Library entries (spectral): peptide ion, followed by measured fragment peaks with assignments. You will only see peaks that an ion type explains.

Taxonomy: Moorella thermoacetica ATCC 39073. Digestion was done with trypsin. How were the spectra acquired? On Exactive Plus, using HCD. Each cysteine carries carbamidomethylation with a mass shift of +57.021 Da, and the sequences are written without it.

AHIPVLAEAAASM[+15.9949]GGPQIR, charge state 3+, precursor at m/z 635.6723
ion at 155.081, 196 "int GP"
ion at 169.133, 169 "int PV-CO"
ion at 175.119, 593 "y1"
ion at 197.128, 259 "int PV"
ion at 201.087, 225 "int AE"
ion at 209.104, 629 "b2"
ion at 310.212, 151 "int IPV"
ion at 322.186, 579 "b3"
ion at 351.718, 165 "b7^2"
ion at 416.240, 367 "b8^2"
ion at 451.758, 401 "b9^2"
ion at 513.315, 272 "y4"
ion at 518.311, 173 "b5"
ion at 570.338, 252 "y5"
ion at 627.357, 999 "y6"
ion at 631.392, 294 "b6"
ion at 702.429, 375 "b7"
ion at 710.394, 217 "y7-CH4SO"
ion at 774.389, 267 "y7"
ion at 797.425, 503 "y8-CH4SO"
ion at 831.472, 482 "b8"
ion at 861.423, 487 "y8"
ion at 868.464, 323 "y9-CH4SO"
ion at 902.510, 295 "b9"
ion at 932.460, 264 "y9"
ion at 939.502, 154 "y10-CH4SO"
ion at 1003.496, 165 "y10"
Confidence: confident